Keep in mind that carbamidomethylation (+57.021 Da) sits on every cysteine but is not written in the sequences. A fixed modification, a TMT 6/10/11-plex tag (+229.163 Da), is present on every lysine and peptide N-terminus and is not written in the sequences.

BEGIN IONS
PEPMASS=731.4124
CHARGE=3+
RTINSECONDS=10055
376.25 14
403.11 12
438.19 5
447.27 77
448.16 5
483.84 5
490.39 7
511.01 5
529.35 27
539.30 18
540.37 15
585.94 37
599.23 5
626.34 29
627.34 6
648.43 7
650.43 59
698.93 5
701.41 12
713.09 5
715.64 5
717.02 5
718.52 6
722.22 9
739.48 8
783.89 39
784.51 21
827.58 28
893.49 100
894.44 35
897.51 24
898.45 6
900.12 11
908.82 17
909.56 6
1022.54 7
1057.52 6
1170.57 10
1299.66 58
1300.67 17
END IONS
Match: IFPNPVCLEPGISYK
Probability correct: 99%
PTMs: only the fixed ones
Mass error: +1.7 ppm
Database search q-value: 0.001
Protein match: Laminin subunit beta-2 (LAMB2, P55268)
Protein's organism: Homo sapiens
Measured neutral mass: 2191.215 Da
Specificity: one end was not made by the enzyme
Stretches of unproven order: I1-F2, P3-N4, P5-V6
Ions assigned:
ion	m/z
y1	376.25
y2	539.30
y3	626.34
y4	739.48
y6	893.49
y6^2	447.27
y7	1022.54
y9^2	648.43
b2	490.39
b4	701.41
b6	897.51
b7	1057.52
b7^2	529.35
b8	1170.57
b8^2	585.94
b9	1299.66
b9^2	650.43
b10^2	698.93
b12^2	783.89
b13^2	827.58
b14^2	908.82
b11-H2O^2	718.52
b14-H2O^2	900.12
y3 M+1	627.34
y6 M+1	894.44
b6 M+1	898.45
b9 M+1	1300.67

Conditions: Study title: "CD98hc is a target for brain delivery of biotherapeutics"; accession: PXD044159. Derived from Homo sapiens. The peptides come from proteins digested with trypsin. The instrument in this experiment was Orbitrap Fusion; ions were fragmented by CID. Fragment masses are of low resolution, good to about 0.5 m/z.